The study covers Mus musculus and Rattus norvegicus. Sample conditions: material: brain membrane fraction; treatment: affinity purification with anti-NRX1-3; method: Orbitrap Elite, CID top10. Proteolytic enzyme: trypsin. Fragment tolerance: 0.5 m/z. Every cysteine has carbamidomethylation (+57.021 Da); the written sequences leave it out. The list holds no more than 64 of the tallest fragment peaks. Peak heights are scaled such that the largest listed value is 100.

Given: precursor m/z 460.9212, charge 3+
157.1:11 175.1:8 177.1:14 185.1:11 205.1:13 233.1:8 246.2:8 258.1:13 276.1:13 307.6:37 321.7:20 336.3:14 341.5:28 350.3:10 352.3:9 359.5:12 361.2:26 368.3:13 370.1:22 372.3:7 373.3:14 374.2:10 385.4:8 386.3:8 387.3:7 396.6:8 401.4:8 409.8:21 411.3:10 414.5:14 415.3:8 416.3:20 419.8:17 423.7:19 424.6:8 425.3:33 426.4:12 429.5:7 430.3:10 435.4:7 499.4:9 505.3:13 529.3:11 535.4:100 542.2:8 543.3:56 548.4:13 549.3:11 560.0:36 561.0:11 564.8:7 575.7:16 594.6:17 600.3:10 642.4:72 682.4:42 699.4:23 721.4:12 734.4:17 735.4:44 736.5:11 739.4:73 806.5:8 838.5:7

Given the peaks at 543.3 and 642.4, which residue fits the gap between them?
The step is 99.1; valine (V) has residue mass 99.1 and matches it.

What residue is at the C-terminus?
K = lysine.

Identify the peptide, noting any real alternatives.
SDRLAVGFSTTVK
Assignment confidence: confident

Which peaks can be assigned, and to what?
a2 at 175.1; b2-H2O at 185.1; y2 at 246.2; b6++ at 321.7; b7++ at 350.3; y7++ at 370.1; y8++ at 419.8; b8++ at 423.7; y4-H2O at 430.3; y5 at 535.4; b5 at 543.3; b6 at 642.4; y6 at 682.4; b7 at 699.4; y7 at 739.4; y8 at 838.5

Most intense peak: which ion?
That's y5 at m/z 535.4, in other words the last 5 residues (STTVK), charge 1+.

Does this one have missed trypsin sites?
Number missed: 1, directly after R3.

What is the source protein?
Neurexin-3 (Nrxn3, Q6P9K9, Mus musculus), residues 1115 to 1127; the same sequence is also encoded elsewhere (other genes: 3).

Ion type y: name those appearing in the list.
y2, y5, y6, y7 and y8.